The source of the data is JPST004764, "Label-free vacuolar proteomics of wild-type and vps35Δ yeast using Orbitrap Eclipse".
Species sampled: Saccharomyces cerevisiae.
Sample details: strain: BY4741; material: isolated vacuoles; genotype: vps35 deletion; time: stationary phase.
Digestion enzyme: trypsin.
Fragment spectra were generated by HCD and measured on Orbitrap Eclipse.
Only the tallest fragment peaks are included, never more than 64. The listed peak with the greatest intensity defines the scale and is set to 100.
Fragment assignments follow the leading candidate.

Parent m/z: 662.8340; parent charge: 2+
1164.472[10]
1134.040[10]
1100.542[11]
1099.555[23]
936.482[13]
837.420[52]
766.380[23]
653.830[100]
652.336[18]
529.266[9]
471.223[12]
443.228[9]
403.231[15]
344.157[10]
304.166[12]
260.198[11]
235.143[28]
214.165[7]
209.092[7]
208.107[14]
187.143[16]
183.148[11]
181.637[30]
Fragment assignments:
208.107,b2-18
209.092,b2-17
471.223,b4-17
652.336,y6
653.830,parent-18^2
766.380,y7
837.420,y8
936.482,y9
1099.555,y10
Peptide call: QPYVANGYIGSR
Certainty: probable
Calculated monoisotopic mass: 1323.6571 Da
Mass error: -2.8 ppm
Matched intensity: 58%
Backbone bonds with an ion: 5 of 11
Source protein: Periplasmic acid trehalase ATH1 (ATH1, P48016)
Location: 146-157
Species: Saccharomyces cerevisiae
Measured neutral mass: 1323.653 Da